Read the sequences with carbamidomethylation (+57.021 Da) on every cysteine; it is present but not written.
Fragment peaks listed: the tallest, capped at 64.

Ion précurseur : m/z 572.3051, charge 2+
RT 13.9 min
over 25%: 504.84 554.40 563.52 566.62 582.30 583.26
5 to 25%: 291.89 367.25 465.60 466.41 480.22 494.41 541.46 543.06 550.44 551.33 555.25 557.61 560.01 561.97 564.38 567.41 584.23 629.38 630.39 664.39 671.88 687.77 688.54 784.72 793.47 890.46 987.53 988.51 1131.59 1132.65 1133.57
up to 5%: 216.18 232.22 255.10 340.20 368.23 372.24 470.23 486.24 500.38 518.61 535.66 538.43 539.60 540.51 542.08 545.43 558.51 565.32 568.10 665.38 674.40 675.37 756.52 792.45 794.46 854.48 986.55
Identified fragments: 470.23 y4 | 664.39 y6 | 793.47 y7 | 890.46 y8 | 987.53 y9 | 494.41 y9 2+ | 480.22 b4 | 674.40 b6 | 255.10 y2-NH3 | 854.48 b8-H2O | 563.52 p-H2O 2+ | 665.38 y6 iso1 | 675.37 b6 iso1 | 794.46 y7 iso1 | 988.51 y9 iso1
Call: RPPEGHPTPR [60%]
Measured neutral mass: 1142.596 Da

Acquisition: The sample material stems from Mus musculus. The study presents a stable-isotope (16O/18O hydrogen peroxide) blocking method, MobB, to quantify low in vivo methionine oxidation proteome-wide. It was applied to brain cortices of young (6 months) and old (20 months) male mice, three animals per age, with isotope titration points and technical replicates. Conditions of this sample: strain: C57BL/6; material: brain cortex. Proteins were proteolysed with trypsin. MS instrument: Orbitrap Fusion Lumos | fragmentation: CID. Fragments were measured at unit resolution, so match them within 0.5 m/z.